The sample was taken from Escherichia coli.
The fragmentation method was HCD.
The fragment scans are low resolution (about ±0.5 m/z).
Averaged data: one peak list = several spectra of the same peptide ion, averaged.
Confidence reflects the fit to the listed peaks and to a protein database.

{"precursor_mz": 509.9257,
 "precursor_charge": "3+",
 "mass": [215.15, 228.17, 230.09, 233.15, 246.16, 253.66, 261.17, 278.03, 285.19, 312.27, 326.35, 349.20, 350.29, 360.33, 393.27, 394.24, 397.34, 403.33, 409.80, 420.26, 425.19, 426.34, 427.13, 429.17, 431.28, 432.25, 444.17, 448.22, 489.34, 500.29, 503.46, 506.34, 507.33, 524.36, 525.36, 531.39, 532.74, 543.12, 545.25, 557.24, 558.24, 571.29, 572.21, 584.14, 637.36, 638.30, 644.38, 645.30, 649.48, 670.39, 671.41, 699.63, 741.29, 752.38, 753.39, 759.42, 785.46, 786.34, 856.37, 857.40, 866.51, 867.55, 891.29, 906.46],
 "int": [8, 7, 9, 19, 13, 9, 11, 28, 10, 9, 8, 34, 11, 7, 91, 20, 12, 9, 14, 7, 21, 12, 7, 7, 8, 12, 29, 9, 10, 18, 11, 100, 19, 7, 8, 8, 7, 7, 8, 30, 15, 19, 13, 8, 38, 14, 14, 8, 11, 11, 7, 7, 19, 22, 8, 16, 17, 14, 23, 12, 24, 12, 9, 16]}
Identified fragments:
  228.17 y2-H2O
  246.16 y2
  349.20 b3
  350.29 b3+i
  393.27 y3
  394.24 y3+i
  420.26 a4
  448.22 b4
  489.34 y4-NH3
  506.34 y4
  507.33 y4+i
  637.36 y5
  638.30 y5+i
  644.38 b6-H2O
  752.38 y6
  753.39 y6+i
  866.51 y7
  867.55 y7+i
Candidate: YNAVTLNDMLFAR (prob. 99%)
PTMs: none | Matched intensity: 44% | Source protein: Sodium/pantothenate symporter (panF, P16256) | Location: 105-117 | Species: Escherichia coli